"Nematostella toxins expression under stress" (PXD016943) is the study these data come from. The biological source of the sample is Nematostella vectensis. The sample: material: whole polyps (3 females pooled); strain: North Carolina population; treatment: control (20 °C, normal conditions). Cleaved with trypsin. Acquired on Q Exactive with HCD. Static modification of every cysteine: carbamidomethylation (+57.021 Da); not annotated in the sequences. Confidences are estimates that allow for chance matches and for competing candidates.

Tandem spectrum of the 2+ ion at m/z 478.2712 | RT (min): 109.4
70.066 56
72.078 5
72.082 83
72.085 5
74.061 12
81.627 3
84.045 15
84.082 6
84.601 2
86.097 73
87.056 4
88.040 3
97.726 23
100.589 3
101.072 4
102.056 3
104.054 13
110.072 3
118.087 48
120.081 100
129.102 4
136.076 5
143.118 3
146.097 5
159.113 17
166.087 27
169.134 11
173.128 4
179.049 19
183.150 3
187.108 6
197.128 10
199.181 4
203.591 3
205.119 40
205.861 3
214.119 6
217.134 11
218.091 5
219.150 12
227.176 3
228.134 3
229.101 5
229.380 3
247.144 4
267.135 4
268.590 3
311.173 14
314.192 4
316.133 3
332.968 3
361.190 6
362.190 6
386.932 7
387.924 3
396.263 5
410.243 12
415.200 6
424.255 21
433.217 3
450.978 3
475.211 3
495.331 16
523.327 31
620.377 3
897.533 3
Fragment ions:
72.082	imm(V)
86.097	imm(L/I)
70.066	imm(P)
118.087	y1
205.119	y2
523.327	b5
424.255	internal PVNL
495.331	a5
311.173	internal PVN
104.054	imm(M)
410.243	b4
169.134	a2
197.128	b2
214.119	internal VN
187.108	y2-H2O
415.200	y4-H2O
229.101	internal PM
87.056	imm(N)
228.134	internal NL
620.377	b6
433.217	y4
316.133	internal PMS
Match: VPVNLPMSV - secure, 98%
Molecular formula: C43H74N10O12S | Error: +7.3 ppm | Intensity explained: 56% | Protein: Alpha-mannosidase (NEMVEDRAFT_v1g244860, A7SFA1) | Protein positions: 503-511 | Protein's organism: Nematostella vectensis | Residues whose order the peaks leave open: V1-P2, V3-N4